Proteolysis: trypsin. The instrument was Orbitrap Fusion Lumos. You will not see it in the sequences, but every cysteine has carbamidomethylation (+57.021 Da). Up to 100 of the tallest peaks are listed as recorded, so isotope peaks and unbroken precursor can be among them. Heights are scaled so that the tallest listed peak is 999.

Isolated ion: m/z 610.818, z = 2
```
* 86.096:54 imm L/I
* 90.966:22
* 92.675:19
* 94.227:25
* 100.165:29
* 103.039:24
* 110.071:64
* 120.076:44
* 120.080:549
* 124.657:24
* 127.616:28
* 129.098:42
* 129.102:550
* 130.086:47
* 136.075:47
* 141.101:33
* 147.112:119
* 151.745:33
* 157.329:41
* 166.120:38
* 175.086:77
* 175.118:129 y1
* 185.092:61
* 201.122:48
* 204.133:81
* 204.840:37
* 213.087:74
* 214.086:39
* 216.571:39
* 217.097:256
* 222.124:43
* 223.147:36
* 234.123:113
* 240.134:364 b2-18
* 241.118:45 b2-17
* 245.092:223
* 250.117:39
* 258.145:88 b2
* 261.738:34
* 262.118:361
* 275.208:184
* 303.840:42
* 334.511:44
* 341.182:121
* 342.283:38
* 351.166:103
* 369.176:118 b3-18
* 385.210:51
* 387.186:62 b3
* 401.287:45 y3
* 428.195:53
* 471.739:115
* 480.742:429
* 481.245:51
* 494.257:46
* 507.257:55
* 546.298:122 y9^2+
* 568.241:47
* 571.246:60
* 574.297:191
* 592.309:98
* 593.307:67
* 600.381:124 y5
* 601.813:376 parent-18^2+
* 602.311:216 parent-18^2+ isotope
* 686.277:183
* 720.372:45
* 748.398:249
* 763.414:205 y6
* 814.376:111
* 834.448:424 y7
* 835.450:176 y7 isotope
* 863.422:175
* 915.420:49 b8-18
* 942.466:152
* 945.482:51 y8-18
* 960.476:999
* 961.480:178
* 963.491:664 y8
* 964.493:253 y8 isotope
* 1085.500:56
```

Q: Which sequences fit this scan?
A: EKEAM[Dioxidation]AQIIR
ID confidence: fairly confident
Next best: n/a

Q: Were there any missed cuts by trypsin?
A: After K2; 1 in total.

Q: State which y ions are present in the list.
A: y1, y3, y5, y6, y7, y8 and y9.